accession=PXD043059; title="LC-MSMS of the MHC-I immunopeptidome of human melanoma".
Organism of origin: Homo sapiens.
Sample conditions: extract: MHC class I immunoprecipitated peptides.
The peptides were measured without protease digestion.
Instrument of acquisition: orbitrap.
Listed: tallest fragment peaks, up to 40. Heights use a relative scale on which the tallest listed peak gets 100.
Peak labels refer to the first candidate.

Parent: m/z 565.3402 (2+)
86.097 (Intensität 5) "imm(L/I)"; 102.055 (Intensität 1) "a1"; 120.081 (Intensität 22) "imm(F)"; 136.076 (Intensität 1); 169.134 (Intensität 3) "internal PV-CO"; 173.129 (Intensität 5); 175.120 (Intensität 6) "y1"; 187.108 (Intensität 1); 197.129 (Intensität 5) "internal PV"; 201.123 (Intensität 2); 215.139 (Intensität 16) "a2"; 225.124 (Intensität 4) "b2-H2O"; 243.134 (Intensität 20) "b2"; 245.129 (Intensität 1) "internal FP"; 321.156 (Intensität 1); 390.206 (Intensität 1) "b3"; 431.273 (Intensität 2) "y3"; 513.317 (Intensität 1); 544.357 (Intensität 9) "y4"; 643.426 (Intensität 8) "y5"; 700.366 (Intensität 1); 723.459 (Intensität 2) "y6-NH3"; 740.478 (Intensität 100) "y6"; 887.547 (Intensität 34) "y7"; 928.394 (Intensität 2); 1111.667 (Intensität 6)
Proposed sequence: ELFPVLQKR [0.99]
Monoisotopic mass: 1128.6655 Da | Precursor mass error: +0.3 ppm | Explained intensity: 92% | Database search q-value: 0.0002 | Order taken from the database: E1-L2, Q7-K8